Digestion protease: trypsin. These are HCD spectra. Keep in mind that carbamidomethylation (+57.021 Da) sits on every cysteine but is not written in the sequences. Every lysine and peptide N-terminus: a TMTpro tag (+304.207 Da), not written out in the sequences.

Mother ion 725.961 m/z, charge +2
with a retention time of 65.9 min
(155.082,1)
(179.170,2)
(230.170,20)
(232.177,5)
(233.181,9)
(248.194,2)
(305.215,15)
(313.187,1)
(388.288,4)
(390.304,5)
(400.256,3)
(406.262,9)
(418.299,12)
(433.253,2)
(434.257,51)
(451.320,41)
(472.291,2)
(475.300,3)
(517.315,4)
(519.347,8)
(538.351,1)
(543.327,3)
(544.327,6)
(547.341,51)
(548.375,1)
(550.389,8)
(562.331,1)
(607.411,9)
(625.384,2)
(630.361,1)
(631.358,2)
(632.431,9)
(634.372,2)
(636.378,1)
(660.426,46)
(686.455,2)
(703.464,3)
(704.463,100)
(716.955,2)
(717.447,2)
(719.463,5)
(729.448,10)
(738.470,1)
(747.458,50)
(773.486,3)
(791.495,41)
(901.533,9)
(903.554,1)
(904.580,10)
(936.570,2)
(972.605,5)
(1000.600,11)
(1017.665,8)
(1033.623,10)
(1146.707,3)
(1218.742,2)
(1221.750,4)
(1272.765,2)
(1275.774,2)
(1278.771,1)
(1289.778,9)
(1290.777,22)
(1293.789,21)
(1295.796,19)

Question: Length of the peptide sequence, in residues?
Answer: Its length is 8 residues.

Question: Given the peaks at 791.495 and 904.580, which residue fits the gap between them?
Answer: Taking the difference yields 113.085, in agreement with leucine or isoleucine (L/I), residue mass 113.084.

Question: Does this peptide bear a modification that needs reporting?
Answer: No, there is none to report.

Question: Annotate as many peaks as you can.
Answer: 155.082 is internal PG, 305.215 is whole tag, 406.262 is a1, 434.257 is b1, 451.320 is y1, 519.347 is a2, 547.341 is b2, 550.389 is y2, 607.411 is y3, 632.431 is a3, 660.426 is b3, 686.455 is y4-H2O, 704.463 is y4, 716.955 is precursor-H2O++, 717.447 is precursor-NH3++, 719.463 is a4, 729.448 is b4-H2O, 747.458 is b4, 773.486 is y5-H2O, 791.495 is y5, 901.533 is b6, 904.580 is y6, 972.605 is a7, 1000.600 is b7, 1017.665 is y7

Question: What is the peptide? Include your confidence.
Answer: ELLSPGVK (confident)

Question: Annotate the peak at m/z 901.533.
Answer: m/z 901.533, ion b6, the first 6 residues (ELLSPG), charge 1+.

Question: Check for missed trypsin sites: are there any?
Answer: Zero missed sites.